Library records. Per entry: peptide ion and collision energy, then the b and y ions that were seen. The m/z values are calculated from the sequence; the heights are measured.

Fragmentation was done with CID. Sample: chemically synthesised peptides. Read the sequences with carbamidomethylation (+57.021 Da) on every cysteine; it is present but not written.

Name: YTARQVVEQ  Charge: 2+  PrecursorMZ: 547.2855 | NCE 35
<pre>
peak 947.495 / 61 b8
peak 930.500 / 2 y8
peak 829.453 / 10 y7
peak 818.452 / 100 b7
peak 758.416 / 3 y6
peak 719.383 / 37 b6
peak 620.315 / 4 b5
peak 602.314 / 2 y5
peak 492.257 / 4 b4
peak 474.256 / 19 y4
peak 465.754 / 2 y8(2+)
peak 415.230 / 1 y7(2+)
peak 409.730 / 1 b7(2+)
peak 375.187 / 14 y3
peak 276.119 / 17 y2
peak 265.118 / 3 b2
</pre>

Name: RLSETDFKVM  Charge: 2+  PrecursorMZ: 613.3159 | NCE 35
<pre>
peak 977.505 / 28 b8
peak 849.410 / 35 b7
peak 702.342 / 43 b6
peak 587.315 / 3 b5
peak 538.790 / 100 b9(2+)
peak 524.290 / 30 y4
peak 489.256 / 5 b8(2+)
peak 486.267 / 4 b4
peak 377.222 / 2 y3
peak 357.224 / 2 b3
peak 249.127 / 5 y2
</pre>

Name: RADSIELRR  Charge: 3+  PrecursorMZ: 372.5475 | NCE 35
<pre>
peak 672.331 / 30 b6
peak 573.347 / 3 y4
peak 543.289 / 7 b5
peak 480.267 / 19 y8(2+)
peak 471.262 / 18 b8(2+)
peak 444.749 / 3 y7(2+)
peak 444.304 / 5 y3
peak 430.204 / 19 b4
peak 387.235 / 65 y6(2+)
peak 343.719 / 5 y5(2+)
peak 343.172 / 30 b3
peak 336.669 / 2 b6(2+)
peak 331.220 / 2 y2
peak 287.177 / 2 y4(2+)
peak 272.148 / 2 b5(2+)
peak 228.146 / 2 b2
peak 222.656 / 100 y3(2+)
peak 215.606 / 3 b4(2+)
peak 175.119 / 24 y1
</pre>

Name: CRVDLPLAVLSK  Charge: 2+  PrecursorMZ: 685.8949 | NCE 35
<pre>
peak 1224.677 / 23 b11
peak 1137.645 / 68 b10
peak 1054.651 / 9 y10
peak 1024.561 / 100 b9
peak 955.582 / 6 y9
peak 925.492 / 83 b8
peak 854.455 / 25 b7
peak 840.555 / 43 y8
peak 741.371 / 1 b6
peak 727.471 / 18 y7
peak 644.318 / 30 b5
peak 630.419 / 2 y6
peak 612.842 / 5 b11(2+)
peak 605.880 / 1 y11(2+)
peak 569.326 / 7 b10(2+)
peak 531.234 / 54 b4
peak 517.334 / 10 y5
peak 512.784 / 43 b9(2+)
peak 463.250 / 67 b8(2+)
peak 446.297 / 13 y4
peak 427.731 / 15 b7(2+)
peak 416.207 / 2 b3
peak 371.189 / 18 b6(2+)
peak 347.229 / 28 y3
peak 317.139 / 4 b2
peak 234.145 / 21 y2
</pre>

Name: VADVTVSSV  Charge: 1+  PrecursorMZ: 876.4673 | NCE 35
<pre>
peak 777.399 / 7 y8
peak 759.388 / 100 b8
peak 706.362 / 5 y7
peak 672.356 / 12 b7
peak 591.335 / 3 y6
peak 585.324 / 37 b6
peak 492.266 / 9 y5
peak 486.256 / 13 b5
peak 385.208 / 3 b4
peak 286.140 / 2 b3
</pre>